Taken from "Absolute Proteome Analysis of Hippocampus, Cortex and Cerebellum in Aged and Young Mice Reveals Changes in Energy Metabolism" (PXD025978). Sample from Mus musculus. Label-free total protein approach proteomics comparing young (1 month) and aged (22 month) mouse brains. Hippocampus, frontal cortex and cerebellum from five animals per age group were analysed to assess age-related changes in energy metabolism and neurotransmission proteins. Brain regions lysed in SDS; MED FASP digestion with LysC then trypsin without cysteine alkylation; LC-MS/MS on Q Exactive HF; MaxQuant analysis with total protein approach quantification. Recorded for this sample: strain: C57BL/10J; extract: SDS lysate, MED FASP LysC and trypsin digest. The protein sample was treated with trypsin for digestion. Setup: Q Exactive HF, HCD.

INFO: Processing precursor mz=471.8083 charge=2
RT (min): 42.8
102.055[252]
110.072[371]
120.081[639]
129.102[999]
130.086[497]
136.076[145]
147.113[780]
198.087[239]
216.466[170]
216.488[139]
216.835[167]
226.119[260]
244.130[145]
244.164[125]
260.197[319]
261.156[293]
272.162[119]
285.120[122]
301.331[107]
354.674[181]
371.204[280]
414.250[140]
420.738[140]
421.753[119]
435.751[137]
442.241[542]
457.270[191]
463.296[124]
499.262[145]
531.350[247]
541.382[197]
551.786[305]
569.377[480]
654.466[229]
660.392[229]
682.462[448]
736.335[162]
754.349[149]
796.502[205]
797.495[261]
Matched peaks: y1 = 147.113, y2 = 261.156, b5 = 569.377, b6 = 682.462, b7 = 796.502, y1-H2O = 129.102, y1-NH3 = 130.086, y2-NH3 = 244.130, y5-NH3 2+ = 272.162, a5 = 541.382, a6 = 654.466, precursor-NH3 2+ = 463.296
Sequence: RLISVLNK, fairly confident
Modified residues: none; Chemical formula: C42H79N13O11; Precursor error: -0.2 ppm; Intensity explained: 42%; Bonds covered: 3 of 7; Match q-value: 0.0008; From protein: HBS1-like protein (Hbs1l, Q69ZS7); Protein's organism: Mus musculus; Measured neutral mass: 941.602 Da; Order not shown by the fragments: R1-V5